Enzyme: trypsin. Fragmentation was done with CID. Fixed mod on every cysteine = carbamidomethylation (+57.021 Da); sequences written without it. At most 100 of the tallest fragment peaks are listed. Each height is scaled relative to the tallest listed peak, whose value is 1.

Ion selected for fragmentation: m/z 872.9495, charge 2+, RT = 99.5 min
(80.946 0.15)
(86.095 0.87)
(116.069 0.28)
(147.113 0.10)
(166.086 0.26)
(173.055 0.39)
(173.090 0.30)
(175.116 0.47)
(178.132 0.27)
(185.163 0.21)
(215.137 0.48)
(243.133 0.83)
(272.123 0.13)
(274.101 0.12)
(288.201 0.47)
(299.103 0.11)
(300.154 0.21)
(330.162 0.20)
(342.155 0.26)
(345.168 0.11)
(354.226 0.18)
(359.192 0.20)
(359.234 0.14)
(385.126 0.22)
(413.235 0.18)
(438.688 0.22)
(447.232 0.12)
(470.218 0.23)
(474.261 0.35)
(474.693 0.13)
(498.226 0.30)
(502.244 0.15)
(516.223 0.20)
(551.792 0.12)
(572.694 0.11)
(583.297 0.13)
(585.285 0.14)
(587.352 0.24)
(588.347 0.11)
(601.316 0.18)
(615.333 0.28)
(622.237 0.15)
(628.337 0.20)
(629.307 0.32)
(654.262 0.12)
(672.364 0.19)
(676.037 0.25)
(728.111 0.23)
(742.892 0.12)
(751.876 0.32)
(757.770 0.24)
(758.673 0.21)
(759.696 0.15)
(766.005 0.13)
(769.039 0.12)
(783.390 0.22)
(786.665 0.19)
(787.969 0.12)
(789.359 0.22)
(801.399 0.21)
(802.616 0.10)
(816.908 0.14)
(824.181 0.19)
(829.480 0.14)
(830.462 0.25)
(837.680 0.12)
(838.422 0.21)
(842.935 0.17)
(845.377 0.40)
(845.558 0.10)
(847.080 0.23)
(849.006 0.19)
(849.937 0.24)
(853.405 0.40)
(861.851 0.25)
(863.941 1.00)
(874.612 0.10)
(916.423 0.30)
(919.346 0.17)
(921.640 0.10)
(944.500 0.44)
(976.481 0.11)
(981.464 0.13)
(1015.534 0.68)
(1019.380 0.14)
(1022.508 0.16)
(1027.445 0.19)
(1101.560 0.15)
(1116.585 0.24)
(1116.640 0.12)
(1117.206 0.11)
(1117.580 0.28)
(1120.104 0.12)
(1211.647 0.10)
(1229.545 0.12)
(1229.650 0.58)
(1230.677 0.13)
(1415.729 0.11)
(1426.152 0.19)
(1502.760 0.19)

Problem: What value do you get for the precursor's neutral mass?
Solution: 1743.884 Da [(m/z − 1.00728) × 2].

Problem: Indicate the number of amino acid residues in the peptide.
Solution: Residues: 16.

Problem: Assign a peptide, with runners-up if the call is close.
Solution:
1) IESGELTADEILDALR (secure, 99%)

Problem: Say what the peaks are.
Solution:
175.116,y1
288.201,y2
359.234,y3
474.261,y4
587.352,y5
829.480,y7
944.500,y8
1015.534,y9
1116.585,y10
1229.650,y11
615.333,y11²⁺
1415.729,y13
1502.760,y14
751.876,y14²⁺
243.133,b2
330.162,b3
516.223,b5
629.307,b6
801.399,b8
916.423,b9
1211.647,y11-H2O
742.892,y14-H2O²⁺
498.226,b5-H2O
783.390,b8-H2O
1027.445,b10-H2O
215.137,a2
601.316,a6
863.941,parent-H2O²⁺
173.090,int TA
274.101,int ESG
300.154,int GEL
413.235,int ILDA
86.095,L/I immonium
1117.580,y10+i

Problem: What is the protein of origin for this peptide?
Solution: DUF8001 domain-containing protein (HFX_2963, I3R8R7), residues 7 to 22.